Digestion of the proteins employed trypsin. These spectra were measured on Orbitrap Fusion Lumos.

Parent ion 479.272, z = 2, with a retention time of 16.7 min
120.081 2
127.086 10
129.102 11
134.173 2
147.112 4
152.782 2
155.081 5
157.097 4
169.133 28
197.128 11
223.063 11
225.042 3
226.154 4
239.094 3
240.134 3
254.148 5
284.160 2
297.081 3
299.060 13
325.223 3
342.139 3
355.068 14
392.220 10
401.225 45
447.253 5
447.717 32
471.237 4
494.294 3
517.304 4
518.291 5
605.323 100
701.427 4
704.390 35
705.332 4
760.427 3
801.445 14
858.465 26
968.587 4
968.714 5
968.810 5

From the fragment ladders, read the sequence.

Precursor record: m/z 479.272 | charge 2+ | neutral mass 956.529 Da.

Start at 19.018 (water plus a proton) and follow the y series from the C-terminus:
y1 147.112: +128.094 = K
y ion 447.253: +300.141 = a gap that may be H + Y, or N + W (this step gives no order)
y ion 518.291: +71.038 = A
y ion 605.323: +87.032 = S
y ion 704.390: +99.067 = V
y ion 801.445: +97.055 = P
y ion 858.465: +57.020 = G
Difference between MH+ and the last y ion: 99.07 = V

b-ion series, N-terminus onward, starting at 1.007 (a proton):
b ion 157.097: +156.090 = a gap that may be R, or G + V (this step gives no order)
b ion 254.148: +97.051 = P

These singly charged ions give only part of the sequence: VGPVSA(300.141 Da)K.

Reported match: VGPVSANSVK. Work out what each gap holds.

300.141 = NSV (calculated 300.143)
Its calculated mass is 956.529 Da, and the precursor gives 956.529.

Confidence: 0.99
What each peak is:
m/z 127.086: int. GP-28
m/z 129.102: a(2)
m/z 147.112: y(1)
m/z 155.081: int. GP
m/z 157.097: b(2)
m/z 169.133: int. PV-28
m/z 197.128: int. PV
m/z 226.154: a(3)
m/z 254.148: b(3)
m/z 284.160: int. PVS
m/z 392.220: y(8)-18^2+
m/z 401.225: y(8)^2+
m/z 447.253: y(4)
m/z 518.291: y(5)
m/z 605.323: y(6)
m/z 704.390: y(7)
m/z 801.445: y(8)
m/z 858.465: y(9)